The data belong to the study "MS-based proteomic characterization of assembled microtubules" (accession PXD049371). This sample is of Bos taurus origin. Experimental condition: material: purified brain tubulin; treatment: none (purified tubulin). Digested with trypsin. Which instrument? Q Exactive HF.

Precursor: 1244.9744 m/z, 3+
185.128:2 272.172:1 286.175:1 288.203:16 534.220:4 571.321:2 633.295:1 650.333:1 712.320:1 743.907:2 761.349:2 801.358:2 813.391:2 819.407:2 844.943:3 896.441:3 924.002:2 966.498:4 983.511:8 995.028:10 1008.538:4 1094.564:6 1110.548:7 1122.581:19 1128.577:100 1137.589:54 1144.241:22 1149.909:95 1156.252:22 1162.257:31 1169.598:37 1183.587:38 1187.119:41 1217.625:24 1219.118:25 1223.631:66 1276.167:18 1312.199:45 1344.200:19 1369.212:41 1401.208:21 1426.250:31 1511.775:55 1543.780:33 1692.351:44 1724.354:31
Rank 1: LATPTYGDLNHLVSATM[Oxidation]SGVTTSLRFPGQLNADLR (prob. 0.90)
Calculated monoisotopic mass: 3731.8941 Da | Explained intensity: 64% | Taxon: Bos taurus | Observed mass: 3731.901 Da
Fragment ions: 185.128 = b2 | 286.175 = b3 | 288.203 = y2 | 534.220 = internal PTYGD | 743.907 = y13++ | 819.407 = b16-NH3++ | 844.943 = y15++ | 966.498 = y9-NH3 | 983.511 = y9 | 1137.589 = y22-CH4SO++ | 1149.909 = y32+++ | 1169.598 = y22++ | 1183.587 = b11 | 1187.119 = y23-CH4SO++ | 1219.118 = y23++ | 1223.631 = prec-CH4SO+++ | 1312.199 = y25-CH4SO++ | 1344.200 = y25++ | 1369.212 = y26-CH4SO++ | 1401.208 = y26++ | 1511.775 = y29-CH4SO++ | 1543.780 = y29++ | 1724.354 = y32++